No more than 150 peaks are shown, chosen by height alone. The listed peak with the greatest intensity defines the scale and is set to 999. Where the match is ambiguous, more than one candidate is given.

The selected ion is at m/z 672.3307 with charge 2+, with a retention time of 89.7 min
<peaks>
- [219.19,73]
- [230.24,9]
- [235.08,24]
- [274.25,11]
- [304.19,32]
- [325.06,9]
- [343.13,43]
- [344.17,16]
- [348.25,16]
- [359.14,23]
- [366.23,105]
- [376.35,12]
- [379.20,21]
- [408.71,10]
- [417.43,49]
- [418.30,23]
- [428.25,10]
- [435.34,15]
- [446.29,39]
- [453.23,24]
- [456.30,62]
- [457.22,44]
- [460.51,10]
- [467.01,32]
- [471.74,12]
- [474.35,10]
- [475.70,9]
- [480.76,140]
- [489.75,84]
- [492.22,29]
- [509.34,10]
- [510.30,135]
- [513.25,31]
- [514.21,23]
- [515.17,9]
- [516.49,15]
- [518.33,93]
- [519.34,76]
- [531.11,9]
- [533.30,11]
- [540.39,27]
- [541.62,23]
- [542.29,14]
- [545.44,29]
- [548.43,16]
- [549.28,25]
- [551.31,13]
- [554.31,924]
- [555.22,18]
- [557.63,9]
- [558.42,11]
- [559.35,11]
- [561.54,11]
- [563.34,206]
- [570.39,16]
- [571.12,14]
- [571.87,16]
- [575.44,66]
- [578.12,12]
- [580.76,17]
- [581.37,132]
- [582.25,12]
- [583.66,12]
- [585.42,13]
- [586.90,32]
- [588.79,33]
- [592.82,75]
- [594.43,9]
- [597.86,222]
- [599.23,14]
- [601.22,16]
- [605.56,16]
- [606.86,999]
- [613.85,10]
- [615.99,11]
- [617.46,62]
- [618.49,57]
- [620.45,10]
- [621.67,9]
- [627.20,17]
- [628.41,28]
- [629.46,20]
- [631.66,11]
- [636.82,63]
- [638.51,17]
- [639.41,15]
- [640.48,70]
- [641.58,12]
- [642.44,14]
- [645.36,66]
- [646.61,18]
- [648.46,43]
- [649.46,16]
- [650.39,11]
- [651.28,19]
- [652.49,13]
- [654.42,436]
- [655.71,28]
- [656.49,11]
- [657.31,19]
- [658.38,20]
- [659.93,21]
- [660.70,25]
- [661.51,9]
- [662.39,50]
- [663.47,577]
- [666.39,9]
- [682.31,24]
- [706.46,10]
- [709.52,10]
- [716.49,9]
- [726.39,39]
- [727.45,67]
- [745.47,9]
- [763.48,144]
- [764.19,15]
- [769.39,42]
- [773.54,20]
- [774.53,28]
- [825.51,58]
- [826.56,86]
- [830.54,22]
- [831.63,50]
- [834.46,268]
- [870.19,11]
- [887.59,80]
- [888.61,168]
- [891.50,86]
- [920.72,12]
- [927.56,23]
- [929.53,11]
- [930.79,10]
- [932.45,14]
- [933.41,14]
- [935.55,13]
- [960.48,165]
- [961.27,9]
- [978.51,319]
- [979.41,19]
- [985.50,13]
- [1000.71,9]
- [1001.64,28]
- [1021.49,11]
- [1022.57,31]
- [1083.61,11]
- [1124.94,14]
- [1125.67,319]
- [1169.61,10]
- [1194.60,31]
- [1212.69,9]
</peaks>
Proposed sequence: [TMT6plex]-ESESTAGSFSL (confident, 99%)
Precursor error: +1.0 ppm; Cleavages seen: 8 of 10; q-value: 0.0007; From protein: Tyrosine-protein kinase Lck (LCK, P06239); Location: 155-165; Taxon: Homo sapiens; Precursor neutral mass: 1342.647 Da; Peptide ends: one end was not made by the enzyme; Order taken from the database: E1-S2, S10-L11
Ions assigned:
parent-H2O^2: 663.47
b8: 978.51
b9: 1125.67
b6: 834.46
y6-H2O: 563.34
b8-H2O: 960.48
b5: 763.48
y5: 510.30
y6: 581.37
y3: 366.23
b7: 891.50
y2: 219.19
b3: 575.44
b4: 662.39
y8: 769.39
b2: 446.29
b10-H2O: 1194.60
y5-H2O: 492.22
y4: 453.23
y7: 682.31
b8+i: 979.41
y6+i: 582.25

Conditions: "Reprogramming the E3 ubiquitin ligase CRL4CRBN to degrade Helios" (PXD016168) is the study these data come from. The sample material stems from Homo sapiens. Sample conditions: run type: fraction series; strain: Jurkat; material: cells; health: T-cell acute lymphoblastic leukemia cell line; time: 4 hours; tmt channels: vehicle (DMSO) x3, ALV1 1 µM, ALV2 1 µM; fraction: 16. Proteins were cut into peptides with trypsin. The measurements used Orbitrap Fusion Lumos as the mass spectrometer and CID for fragmentation. Fragment masses are of low resolution, good to about 0.5 m/z.